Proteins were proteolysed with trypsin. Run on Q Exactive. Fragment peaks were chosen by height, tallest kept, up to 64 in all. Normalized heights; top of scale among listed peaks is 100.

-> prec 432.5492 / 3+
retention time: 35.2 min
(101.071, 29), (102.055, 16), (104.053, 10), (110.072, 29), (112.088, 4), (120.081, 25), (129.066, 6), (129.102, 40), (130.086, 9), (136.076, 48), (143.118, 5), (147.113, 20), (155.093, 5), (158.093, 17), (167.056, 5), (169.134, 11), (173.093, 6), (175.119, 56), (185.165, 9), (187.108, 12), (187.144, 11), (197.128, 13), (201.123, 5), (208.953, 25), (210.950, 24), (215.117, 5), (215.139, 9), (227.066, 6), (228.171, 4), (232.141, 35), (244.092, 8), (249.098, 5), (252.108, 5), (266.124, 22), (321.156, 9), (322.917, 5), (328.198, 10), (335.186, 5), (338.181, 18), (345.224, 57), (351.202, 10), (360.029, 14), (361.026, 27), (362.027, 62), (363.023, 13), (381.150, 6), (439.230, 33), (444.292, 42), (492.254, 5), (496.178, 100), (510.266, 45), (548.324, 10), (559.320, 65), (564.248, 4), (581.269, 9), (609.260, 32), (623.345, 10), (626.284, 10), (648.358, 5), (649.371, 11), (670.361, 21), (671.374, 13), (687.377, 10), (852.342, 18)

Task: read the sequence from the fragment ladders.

Taking the precursor at m/z 432.5492 with its charge of 3+, we get a neutral mass of 1294.626 Da.

y-ion series, C-terminus onward, starting at 19.018 (water plus a proton):
y1 175.119: +156.101 = R
y2 232.141: +57.022 = G
y3 345.224: +113.083 = L/I
y4 444.292: +99.068 = V
y5 559.320: +115.028 = D
y6 687.377: +128.057 = Q
Mass difference, last y ion to MH+: 608.26 = an open gap

We read the b series from the N-terminus, starting from a proton (1.007):
b2 266.124: +265.117 = a mass that would fit H + Q
b3 381.150: +115.026 = D
b4 496.178: +115.028 = D
b5 609.260: +113.082 = L/I
b7 852.342: +243.082 = a mass that would fit D + Q, or E + N, or G + W

These steps get as far as <265.117>DDLQDVLGR, leaving the gaps open. L = Leu or Ile.

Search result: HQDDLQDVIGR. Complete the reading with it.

- HQ: calculated 265.117, observed 265.117
The peptide's calculated mass is 1294.627 Da.

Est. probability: 99%
Ion assignments:
y1 +R 175.119
y2 +G 232.141
y3 +I 345.224
y4 +V 444.292
y5 +D 559.320
y6 +Q 687.377
b2 +HQ 266.124
b3 +D 381.150
b4 +D 496.178
b5 +L 609.260
b7 +QD 852.342
y1-NH3 158.093
y2-NH3 215.117
y3-NH3 328.198
y6-NH3 670.361
y6-H2O^2 335.186
b2-NH3 249.098
a5 581.269
internal-QD 244.092
imm. Q 101.071
imm. H 110.072
imm. R-NH3 112.088